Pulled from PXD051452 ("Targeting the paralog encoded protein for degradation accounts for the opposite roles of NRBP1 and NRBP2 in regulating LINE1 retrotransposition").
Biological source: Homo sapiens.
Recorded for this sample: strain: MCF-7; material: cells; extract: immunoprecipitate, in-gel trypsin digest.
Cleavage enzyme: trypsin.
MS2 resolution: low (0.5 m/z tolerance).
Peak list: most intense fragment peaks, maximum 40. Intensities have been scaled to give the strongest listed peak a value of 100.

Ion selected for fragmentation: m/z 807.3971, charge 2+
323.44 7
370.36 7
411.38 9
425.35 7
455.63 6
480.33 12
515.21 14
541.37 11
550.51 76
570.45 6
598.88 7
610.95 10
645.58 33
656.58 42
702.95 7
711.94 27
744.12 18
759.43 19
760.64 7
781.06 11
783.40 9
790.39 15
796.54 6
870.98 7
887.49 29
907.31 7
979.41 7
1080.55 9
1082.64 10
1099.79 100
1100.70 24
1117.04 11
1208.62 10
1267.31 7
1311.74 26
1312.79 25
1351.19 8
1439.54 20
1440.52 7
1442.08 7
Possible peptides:
1. SSQPDPDKNPASSKR: 0.90
Formula: C65H108N22O26; Calculated monoisotopic mass: 1612.7805 Da; Error: -0.5 ppm; Share of listed intensity explained: 60%; From protein: Proliferation marker protein Ki-67 (MKI67, P46013); Position in protein: 1617-1631; Species: Homo sapiens; Measured neutral mass: 1612.780 Da; Order not shown by the fragments: S1-D5, P6-D7, P10-R15
Assignments: 515.21: b5 | 541.37: y10-18^2 | 550.51: y10^2 | 598.88: y11-18^2 | 645.58: y6 | 656.58: y12^2 or b13^2 | 759.43: y7 | 887.49: y8 | 1082.64: y10-17 | 1099.79: y10 | 1100.70: y10+i | 1311.74: y12 or b13 | 1439.54: b14 or y13